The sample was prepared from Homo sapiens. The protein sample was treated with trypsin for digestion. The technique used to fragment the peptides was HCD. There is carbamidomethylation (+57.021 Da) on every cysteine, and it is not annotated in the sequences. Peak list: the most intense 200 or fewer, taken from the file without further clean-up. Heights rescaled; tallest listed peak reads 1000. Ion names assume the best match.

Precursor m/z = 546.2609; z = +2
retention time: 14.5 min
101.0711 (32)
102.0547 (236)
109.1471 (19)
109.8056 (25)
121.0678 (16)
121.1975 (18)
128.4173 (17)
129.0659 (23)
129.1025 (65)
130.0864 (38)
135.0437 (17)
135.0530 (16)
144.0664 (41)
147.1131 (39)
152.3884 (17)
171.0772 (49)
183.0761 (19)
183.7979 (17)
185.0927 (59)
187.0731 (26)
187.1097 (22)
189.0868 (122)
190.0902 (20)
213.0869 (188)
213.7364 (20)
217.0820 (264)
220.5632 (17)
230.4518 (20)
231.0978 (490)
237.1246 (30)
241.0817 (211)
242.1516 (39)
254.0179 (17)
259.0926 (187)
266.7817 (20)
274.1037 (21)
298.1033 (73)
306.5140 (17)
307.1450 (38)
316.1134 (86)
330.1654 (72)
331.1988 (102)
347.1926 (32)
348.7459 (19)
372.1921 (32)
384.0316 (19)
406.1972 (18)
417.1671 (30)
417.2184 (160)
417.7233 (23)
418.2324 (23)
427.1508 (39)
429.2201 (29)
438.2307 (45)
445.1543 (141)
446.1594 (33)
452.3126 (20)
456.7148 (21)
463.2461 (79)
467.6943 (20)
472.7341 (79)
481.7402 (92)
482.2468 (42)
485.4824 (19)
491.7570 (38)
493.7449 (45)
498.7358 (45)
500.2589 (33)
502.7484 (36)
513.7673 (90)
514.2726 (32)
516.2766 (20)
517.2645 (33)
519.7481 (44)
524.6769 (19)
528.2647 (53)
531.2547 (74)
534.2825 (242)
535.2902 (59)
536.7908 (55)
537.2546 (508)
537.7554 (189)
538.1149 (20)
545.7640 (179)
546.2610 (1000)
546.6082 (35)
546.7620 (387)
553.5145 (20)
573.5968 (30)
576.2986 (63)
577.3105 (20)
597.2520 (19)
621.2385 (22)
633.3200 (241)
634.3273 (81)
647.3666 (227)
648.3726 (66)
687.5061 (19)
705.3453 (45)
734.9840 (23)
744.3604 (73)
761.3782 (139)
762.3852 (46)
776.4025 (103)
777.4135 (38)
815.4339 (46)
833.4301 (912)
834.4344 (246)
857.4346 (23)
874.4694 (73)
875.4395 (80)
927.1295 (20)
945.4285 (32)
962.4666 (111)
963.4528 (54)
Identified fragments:
- y1 +K, 147.11
- y2 +C, 307.15
- y3 +R, 463.25
- y4 +A, 534.28
- y5 +I, 647.37
- y6 +E, 776.40
- y7 +G, 833.43
- y7++, 417.22
- y8 +E, 962.47
- y8++, 481.74
- b2 +[Acetyl]-SE, 259.09
- b3 +G, 316.11
- b4 +E, 445.15
- y1-H2O, 129.10
- y1-NH3, 130.09
- y8-H2O++, 472.73
- b2-H2O, 241.08
- b3-H2O, 298.10
- b4-H2O, 427.15
- a1, 102.05
- a2, 231.10
- precursor-H2O++, 537.25
- precursor++, 546.26
- int EG, 187.07
- y7++ 13C, 417.72
- b4 13C, 446.16
- y4 13C, 535.29
- precursor-H2O++ 13C, 537.76
- precursor++ 13C, 546.76
- y5 13C, 648.37
- y7 13C, 834.43
Top candidate: [Acetyl]-SEGEIARCK
Probability: 99%
Formula: C43H74N14O17S
Calculated mass: 1090.5077 Da
Error: -0.4 ppm
Bonds covered: 8 of 8
Protein: Rab GDP dissociation inhibitor beta (GDI2, P50395)
Protein positions: 270-278
Organism: Homo sapiens
Precursor neutral mass: 1090.507 Da